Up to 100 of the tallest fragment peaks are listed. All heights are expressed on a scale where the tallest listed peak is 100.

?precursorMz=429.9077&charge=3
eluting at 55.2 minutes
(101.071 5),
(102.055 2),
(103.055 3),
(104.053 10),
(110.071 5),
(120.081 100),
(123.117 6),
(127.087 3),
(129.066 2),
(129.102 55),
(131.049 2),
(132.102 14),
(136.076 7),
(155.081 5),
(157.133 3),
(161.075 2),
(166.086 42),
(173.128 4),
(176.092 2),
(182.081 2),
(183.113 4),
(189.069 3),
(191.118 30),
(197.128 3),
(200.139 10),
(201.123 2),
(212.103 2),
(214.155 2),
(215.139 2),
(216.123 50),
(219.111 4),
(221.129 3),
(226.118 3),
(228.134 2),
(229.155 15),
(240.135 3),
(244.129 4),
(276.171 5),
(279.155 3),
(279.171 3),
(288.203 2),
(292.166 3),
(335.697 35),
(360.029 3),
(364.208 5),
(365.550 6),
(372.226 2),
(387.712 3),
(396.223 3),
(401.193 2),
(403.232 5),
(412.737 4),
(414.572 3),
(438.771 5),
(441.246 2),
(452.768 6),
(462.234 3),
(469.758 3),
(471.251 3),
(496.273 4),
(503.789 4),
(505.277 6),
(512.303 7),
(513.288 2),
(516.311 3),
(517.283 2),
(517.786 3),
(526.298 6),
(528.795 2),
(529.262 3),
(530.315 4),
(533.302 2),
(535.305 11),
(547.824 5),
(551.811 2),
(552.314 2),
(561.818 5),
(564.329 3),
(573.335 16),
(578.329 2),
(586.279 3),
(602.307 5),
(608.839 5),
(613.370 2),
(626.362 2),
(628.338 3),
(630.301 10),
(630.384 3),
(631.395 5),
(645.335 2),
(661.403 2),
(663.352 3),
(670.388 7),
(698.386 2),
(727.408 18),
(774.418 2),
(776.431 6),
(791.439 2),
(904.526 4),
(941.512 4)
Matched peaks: 166.086 y1 +F, 279.171 y2 +L, 698.386 y5 +YKQ, 941.512 y7 +DK, 535.305 y8 2+ +K, 608.839 y9 2+ +F, 219.111 b2 +AF, 462.234 b4 +KD, 441.246 b7 2+ +KYK, 505.277 b8 2+ +Q, 561.818 b9 2+ +L, 526.298 y8-H2O 2+, 496.273 b8-H2O 2+, 191.118 a2, 372.226 int KDK, 101.071 immonium Q, 120.081 immonium F, 136.076 immonium Y
Call: AFKDKYKQLF
Match confidence: 0.50
Next best: AFKDKYKQIF, probability 0.50
The sequence fits with Ile and with Leu.

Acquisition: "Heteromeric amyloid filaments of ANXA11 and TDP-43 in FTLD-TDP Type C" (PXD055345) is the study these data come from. This one is from Homo sapiens. Conditions of this sample: material: prefrontal cortex, sarkosyl-insoluble filament extract; clinical group: FTLD-TDP type C; extract: sarkosyl-insoluble, chymotrypsin digest; fraction: 2. The enzyme used for digestion was chymotrypsin. Setup: Q Exactive Plus, HCD.